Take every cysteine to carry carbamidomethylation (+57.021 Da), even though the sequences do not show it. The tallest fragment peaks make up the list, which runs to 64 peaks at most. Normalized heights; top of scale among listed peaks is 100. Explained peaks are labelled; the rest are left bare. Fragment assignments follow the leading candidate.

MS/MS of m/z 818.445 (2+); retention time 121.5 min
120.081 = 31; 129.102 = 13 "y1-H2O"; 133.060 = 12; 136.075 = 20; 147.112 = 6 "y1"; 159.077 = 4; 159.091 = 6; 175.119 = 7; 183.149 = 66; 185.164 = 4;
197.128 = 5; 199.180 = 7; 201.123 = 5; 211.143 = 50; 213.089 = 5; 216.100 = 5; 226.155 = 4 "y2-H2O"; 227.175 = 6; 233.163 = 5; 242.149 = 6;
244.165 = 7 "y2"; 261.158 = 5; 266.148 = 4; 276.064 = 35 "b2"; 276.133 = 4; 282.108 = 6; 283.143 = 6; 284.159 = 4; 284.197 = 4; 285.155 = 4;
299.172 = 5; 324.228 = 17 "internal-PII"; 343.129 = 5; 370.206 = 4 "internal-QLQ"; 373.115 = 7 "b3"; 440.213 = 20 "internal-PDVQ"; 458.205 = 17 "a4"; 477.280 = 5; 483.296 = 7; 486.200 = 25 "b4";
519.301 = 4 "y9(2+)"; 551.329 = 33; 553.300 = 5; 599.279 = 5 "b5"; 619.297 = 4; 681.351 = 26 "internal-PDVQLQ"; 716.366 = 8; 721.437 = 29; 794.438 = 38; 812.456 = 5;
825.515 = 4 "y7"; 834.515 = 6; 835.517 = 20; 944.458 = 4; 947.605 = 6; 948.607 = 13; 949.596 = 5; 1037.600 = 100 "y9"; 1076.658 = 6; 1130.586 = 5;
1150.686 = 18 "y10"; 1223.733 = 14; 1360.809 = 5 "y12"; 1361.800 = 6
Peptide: DCPIIPDVQLQLPK
Conf.: confident
Next best: -
Modified residues: only the fixed ones; Molecular formula: C73H122N18O22S; Calculated mass: 1634.8702 Da; Explained intensity: 38%; Backbone bonds with an ion: 7 of 13; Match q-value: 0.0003; From protein: POLG (MEDL_34641, A0A8S3SLJ1); Protein positions: 121-134; Organism: Mytilus edulis; Neutral mass: 1634.875 Da

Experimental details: The analysed material came from Mytilus edulis. Sample details: material: digestive gland mitochondria; extract: phosphoprotein enrichment; treatment: hypoxia-reoxygenation (10 min anoxia, 15 min reoxygenation). The peptides come from proteins digested with trypsin. Measured on Q Exactive.